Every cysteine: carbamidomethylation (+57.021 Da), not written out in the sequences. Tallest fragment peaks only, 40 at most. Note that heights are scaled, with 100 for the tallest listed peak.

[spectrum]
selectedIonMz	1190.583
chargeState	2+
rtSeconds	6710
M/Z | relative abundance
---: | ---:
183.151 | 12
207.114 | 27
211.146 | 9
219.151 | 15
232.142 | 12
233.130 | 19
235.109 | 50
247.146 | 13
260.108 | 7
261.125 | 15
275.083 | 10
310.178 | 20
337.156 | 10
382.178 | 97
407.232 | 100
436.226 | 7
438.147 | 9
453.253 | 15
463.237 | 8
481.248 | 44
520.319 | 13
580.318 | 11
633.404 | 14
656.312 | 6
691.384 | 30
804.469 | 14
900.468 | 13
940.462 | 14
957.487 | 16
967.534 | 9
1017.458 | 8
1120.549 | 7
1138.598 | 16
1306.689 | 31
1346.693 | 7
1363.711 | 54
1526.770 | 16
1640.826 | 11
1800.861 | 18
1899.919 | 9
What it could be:
#1 SFFVVCNYGPAGNYLGNIPYK, probability 99%
Modifications: only the fixed ones
Theoretical neutral mass: 2379.1358 Da
From protein: SCP-related protein (733073, Q152R4)
Residues the ladder does not order: S1-F2, P10-A11, G12-N13, G16-N17, Y20-K21
Labelled peaks: int. IP-CO (183.151), a2 (207.114), int. IP (211.146), int. FV-CO (219.151), int. PY-CO (233.130), b2 (235.109), int. FV (247.146), int. VC (260.108), int. PY (261.125), int. CN (275.083), y2 (310.178), b3 (382.178), y3 (407.232), int. CNY (438.147), a4 (453.253), b4-H2O (463.237), b4 (481.248), y4 (520.319), b5 (580.318), y6 (691.384), y7 (804.469), y8 (967.534), b8 (1017.458), y10 (1138.598), y12 (1306.689), y13-NH3 (1346.693), y13 (1363.711), y14 (1526.770), y15 (1640.826), y16 (1800.861), y17 (1899.919)

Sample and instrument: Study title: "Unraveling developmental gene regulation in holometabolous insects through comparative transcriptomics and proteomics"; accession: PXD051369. Sampled organism(s): Bombyx mori. Recorded for this sample: material: whole animal; time: egg, freshly laid (white); stage: egg. Digested with trypsin. Run on Orbitrap Exploris 480, fragmented with HCD.